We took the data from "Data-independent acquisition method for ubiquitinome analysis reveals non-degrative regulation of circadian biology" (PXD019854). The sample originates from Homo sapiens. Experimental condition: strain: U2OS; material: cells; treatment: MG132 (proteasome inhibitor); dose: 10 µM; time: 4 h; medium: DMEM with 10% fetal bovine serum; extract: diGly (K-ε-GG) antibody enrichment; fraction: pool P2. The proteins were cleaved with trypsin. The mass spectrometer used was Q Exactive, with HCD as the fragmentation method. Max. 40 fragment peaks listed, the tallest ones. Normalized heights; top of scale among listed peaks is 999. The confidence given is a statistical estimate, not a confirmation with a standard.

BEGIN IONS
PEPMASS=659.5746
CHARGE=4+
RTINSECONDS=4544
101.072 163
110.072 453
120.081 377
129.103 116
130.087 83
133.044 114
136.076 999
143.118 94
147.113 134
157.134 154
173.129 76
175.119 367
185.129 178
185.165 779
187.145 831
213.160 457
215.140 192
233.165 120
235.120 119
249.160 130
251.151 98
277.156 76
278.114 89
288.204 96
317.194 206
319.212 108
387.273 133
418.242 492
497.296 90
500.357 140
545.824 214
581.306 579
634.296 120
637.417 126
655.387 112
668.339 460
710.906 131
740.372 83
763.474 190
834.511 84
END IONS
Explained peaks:
175.119	y1+
317.194	y3+
418.242	y4+
581.306	y5+
668.339	y6+
213.160	b2+
740.372	b12++
185.165	a2+
249.160	internal-LY-CO
251.151	internal-LH
277.156	internal-LY
101.072	Q immonium
110.072	H immonium
133.044	C(cam) immonium
136.076	Y immonium
Sequence: LVLYQHWSLHDSLC[Carbamidomethyl]NTSYTAAR
Probability correct: 90%
Chemical formula: C117H175N33O35S | Calculated monoisotopic mass: 2634.2649 Da | Explained intensity: 57% | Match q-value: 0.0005 | Protein: Cell division control protein 45 homolog (CDC45, O75419)